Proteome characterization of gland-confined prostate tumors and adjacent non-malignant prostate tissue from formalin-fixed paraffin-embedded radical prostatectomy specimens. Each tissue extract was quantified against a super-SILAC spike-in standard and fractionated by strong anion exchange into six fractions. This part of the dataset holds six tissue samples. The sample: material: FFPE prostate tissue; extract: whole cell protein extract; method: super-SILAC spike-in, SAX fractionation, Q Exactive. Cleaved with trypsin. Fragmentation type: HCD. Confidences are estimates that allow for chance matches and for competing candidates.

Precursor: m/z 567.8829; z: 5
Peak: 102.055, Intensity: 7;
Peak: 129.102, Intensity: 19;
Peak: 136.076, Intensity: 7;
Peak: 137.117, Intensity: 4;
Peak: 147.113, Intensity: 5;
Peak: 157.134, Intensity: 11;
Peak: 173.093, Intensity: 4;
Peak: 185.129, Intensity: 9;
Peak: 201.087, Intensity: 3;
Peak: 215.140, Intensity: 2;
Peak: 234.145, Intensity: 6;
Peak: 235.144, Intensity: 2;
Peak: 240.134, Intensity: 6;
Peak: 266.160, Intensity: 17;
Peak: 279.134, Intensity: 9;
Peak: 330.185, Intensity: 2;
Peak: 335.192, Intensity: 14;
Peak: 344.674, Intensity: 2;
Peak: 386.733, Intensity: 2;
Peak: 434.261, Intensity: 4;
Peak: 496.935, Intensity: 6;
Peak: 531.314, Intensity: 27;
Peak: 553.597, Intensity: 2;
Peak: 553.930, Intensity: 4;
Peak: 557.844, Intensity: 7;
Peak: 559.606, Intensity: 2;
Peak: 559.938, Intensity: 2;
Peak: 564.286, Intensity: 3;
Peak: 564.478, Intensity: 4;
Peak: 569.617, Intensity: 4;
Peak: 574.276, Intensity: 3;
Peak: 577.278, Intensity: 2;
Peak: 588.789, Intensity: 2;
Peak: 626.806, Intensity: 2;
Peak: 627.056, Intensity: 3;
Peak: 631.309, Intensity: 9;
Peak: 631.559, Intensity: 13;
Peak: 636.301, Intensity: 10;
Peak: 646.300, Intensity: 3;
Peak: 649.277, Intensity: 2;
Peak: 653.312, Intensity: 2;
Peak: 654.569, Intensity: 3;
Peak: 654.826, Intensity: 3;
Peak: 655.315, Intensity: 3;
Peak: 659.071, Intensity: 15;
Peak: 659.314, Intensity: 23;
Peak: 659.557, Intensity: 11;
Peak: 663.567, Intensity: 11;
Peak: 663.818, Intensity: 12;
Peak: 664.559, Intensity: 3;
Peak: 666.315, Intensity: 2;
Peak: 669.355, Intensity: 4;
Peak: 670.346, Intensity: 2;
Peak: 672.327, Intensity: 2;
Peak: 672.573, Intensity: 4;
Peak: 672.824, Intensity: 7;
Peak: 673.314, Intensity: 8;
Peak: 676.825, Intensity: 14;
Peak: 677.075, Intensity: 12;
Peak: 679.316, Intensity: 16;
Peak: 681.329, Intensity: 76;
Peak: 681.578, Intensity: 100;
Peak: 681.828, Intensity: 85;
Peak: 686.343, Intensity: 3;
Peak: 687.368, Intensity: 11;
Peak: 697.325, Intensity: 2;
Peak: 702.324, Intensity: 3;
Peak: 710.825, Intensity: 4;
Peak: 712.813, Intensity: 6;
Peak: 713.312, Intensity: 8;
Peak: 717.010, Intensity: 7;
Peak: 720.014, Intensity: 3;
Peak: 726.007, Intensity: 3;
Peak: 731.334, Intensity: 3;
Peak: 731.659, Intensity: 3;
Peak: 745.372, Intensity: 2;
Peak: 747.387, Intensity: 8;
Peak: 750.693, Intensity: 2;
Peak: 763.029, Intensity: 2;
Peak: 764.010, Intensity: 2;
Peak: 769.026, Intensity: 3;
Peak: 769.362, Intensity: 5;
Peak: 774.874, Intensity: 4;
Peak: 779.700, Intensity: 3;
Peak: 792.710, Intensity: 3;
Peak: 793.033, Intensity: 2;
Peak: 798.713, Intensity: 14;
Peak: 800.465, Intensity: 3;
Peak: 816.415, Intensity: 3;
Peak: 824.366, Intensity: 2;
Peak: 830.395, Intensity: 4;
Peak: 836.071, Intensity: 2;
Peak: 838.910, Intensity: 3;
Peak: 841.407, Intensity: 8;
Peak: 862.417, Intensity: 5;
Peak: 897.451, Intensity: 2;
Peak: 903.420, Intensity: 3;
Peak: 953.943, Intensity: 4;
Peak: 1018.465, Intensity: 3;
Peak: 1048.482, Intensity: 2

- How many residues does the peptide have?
  26 amino acid residues.

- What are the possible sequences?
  {"IAEKGSTIETEQKEDKGEDSEPVTSK": "very strong"}

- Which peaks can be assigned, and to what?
  102.06 (immonium E), 129.10 (y1-H2O), 147.11 (y1), 157.13 (a2), 185.13 (b2), 234.15 (y2), 266.16 (y5^2+), 335.19 (y3), 434.26 (y4), 531.31 (y5), 559.61 (y15^3+), 559.94 (y15^3+ iso1), 564.48 (precursor-NH3^5+), 588.79 (y11^2+), 636.30 (y17^3+), 646.30 (y12^2+), 669.36 (b7-H2O), 670.35 (b7-NH3), 679.32 (y18^3+), 687.37 (b7), 710.83 (y13^2+), 717.01 (y19^3+), 726.01 (b20^3+), 747.39 (y7), 750.69 (y20^3+), 769.03 (b21^3+), 769.36 (b21^3+ iso1), 774.87 (y14^2+), 779.70 (y21^3+), 798.71 (y22^3+), 838.91 (y15^2+), 841.41 (y23^3+), 862.42 (y8), 903.42 (y16^2+), 953.94 (y17^2+), 1018.47 (y18^2+), 1048.48 (y10)

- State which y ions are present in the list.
  y1, y2, y3, y4, y5, y7, y8, y10, y11, y12, y13, y14, y15, y16, y17, y18, y19, y20, y21, y22 and y23.

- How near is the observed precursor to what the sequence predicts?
  Calculated m/z 567.8807 implies an error of +3.9 ppm.

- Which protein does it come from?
  Protein enabled homolog (ENAH, Q8N8S7), residues 458 to 483.